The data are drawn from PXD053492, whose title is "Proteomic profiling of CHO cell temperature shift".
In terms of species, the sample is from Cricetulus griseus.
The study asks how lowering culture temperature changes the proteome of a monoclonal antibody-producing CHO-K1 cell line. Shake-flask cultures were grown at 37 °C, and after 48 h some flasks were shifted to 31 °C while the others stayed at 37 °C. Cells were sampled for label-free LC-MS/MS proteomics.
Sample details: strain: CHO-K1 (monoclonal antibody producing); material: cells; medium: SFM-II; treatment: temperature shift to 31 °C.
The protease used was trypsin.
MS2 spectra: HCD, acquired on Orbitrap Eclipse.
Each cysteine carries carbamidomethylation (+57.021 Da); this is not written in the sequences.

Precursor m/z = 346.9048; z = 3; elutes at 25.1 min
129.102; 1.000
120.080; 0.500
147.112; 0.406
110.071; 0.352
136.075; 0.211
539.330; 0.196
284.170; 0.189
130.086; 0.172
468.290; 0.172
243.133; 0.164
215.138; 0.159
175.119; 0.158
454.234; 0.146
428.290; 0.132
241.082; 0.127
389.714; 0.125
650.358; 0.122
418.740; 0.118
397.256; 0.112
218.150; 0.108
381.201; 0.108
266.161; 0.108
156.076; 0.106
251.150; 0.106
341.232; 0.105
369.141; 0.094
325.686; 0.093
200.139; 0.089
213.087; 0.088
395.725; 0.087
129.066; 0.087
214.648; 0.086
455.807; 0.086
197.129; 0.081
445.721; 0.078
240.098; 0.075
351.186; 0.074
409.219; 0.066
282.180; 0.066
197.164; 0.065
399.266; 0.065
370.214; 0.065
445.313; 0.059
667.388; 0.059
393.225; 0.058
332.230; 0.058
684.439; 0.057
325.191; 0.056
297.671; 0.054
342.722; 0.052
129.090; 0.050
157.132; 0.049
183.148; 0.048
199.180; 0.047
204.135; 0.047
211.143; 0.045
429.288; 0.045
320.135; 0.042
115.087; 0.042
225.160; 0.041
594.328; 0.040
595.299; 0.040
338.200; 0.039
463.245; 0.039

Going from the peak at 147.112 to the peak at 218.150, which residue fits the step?
That is a gap of 71.038, so it matches alanine (A) (residue mass 71.037).

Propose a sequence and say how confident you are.
KLLGAKPLAK, 99%

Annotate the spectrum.
129.10 (y1-H2O), 130.09 (y1-NH3), 147.11 (y1), 200.14 (y2-H2O), 214.65 (y4++), 218.15 (y2), 225.16 (b2-NH3), 341.23 (prec-NH3+++), 342.72 (y7++), 399.27 (y8++), 428.29 (y4), 455.81 (y9++), 684.44 (y7)

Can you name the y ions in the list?
y1, y2, y4, y7, y8 and y9.

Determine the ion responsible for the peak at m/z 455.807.
The signal at m/z 455.807 is annotated y9++: the last 9 residues (LLGAKPLAK), charge 2+.